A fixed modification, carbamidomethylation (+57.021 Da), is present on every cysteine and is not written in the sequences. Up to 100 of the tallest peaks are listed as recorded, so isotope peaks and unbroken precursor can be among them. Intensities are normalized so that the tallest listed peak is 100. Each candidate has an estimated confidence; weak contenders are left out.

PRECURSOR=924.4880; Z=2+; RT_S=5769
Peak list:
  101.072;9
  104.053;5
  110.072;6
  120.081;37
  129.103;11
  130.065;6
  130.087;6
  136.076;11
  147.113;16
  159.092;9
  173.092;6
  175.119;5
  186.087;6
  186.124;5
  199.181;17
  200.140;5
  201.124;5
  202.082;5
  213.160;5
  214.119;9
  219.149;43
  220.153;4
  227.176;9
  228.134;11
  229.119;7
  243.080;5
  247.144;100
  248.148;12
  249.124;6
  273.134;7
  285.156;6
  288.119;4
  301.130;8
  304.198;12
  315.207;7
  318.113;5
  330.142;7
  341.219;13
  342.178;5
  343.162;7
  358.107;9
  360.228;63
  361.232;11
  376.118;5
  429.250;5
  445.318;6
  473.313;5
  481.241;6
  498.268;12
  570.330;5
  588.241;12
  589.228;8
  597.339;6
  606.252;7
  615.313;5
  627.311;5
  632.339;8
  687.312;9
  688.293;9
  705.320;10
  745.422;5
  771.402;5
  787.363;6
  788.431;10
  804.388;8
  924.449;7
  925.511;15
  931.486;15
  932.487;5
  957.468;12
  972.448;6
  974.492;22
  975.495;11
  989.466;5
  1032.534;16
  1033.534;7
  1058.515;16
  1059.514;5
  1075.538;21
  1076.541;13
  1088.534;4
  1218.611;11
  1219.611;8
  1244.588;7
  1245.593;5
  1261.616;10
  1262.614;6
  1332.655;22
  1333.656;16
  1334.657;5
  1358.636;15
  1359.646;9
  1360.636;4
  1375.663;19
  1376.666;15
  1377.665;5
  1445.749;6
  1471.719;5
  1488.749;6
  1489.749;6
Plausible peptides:
- FVLINWTGEGVN(deam)DVRK - firm, 98%
PTMs: deamidation on N12
Elemental formula: C84H130N22O25
Matched intensity: 61%
Cleavages seen: 9 of 15
Species: Homo sapiens
Precursor neutral mass: 1846.961 Da
Peak labels:
147.113 → y1
632.339 → y5
788.431 → y7
974.492 → y9
1075.538 → y10
1261.616 → y11
1375.663 → y12
1488.749 → y13
247.144 → b2
360.228 → b3
473.313 → b4
129.103 → y1-H2O
130.087 → y1-NH3
615.313 → y5-NH3
771.402 → y7-NH3
957.468 → y9-NH3
1058.515 → y10-NH3
1244.588 → y11-NH3
1358.636 → y12-NH3
1471.719 → y13-NH3
570.330 → b5-NH3
219.149 → a2
445.318 → a4
199.181 → LI-CO internal
200.140 → IN-CO internal
213.160 → VL internal
227.176 → LI internal
228.134 → IN internal
273.134 → NW-CO internal
288.119 → TGE internal
301.130 → NW internal
341.219 → LIN internal
343.162 → GEGV internal
120.081 → imm. F
159.092 → imm. W
220.153 → a2 iso1
248.148 → b2 iso1
361.232 → b3 iso1
975.495 → y9 iso1
1059.514 → y10-NH3 iso1
1076.541 → y10 iso1
1245.593 → y11-NH3 iso1
1262.614 → y11 iso1
1359.646 → y12-NH3 iso1
1376.666 → y12 iso1
1377.665 → y12 iso2
1489.749 → y13 iso1

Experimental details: Organism of origin: Homo sapiens. The sample: material: saliva; clinical group: healthy; fraction: 6. The proteins were cleaved with trypsin. Fragmentation was carried out by HCD.